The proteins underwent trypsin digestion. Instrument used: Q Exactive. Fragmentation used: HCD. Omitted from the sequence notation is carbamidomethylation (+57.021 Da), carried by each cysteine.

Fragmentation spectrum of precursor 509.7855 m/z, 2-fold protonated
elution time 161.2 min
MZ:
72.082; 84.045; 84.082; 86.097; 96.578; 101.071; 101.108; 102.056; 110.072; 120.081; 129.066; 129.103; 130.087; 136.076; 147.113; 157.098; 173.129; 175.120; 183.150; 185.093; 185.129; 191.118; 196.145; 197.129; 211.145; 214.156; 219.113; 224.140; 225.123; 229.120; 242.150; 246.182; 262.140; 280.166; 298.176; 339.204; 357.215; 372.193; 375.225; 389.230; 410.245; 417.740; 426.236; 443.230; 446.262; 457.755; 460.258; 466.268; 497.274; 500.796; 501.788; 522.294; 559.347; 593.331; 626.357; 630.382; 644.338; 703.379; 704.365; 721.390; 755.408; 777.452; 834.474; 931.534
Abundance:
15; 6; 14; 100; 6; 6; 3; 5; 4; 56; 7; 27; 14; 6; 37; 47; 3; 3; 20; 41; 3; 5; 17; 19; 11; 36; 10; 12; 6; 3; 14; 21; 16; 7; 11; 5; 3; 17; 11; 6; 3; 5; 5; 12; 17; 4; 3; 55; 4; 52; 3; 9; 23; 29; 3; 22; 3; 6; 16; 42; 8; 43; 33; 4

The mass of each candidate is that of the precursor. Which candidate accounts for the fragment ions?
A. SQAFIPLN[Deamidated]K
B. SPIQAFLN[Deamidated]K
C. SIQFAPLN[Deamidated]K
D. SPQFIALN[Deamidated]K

B fits best.

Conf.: confident, 99%
Assignments: imm Q-NH3 84.045, imm K-NH3 84.082, imm L/I 86.097, imm Q 101.071, imm K 101.108, imm F 120.081, y1-H2O 129.103, y1-NH3 130.087, y1 147.113, a2 157.098, int PI-CO 183.150, b2 185.093, int AF-CO 191.118, int PI 211.145, int IQ-CO 214.156, int AF 219.113, int LN[Deamidated] 229.120, int IQ 242.150, y2 262.140, b3-H2O 280.166, b3 298.176, int PIQ 339.204, y3-H2O 357.215, y3 375.225, y7 2+ 417.740, b4 426.236, y8-NH3 2+ 457.755, int IQAF 460.258, y8 2+ 466.268, b5 497.274, y4 522.294, y5 593.331, b6 644.338, y6-NH3 704.365, y6 721.390, y7 834.474, y8 931.534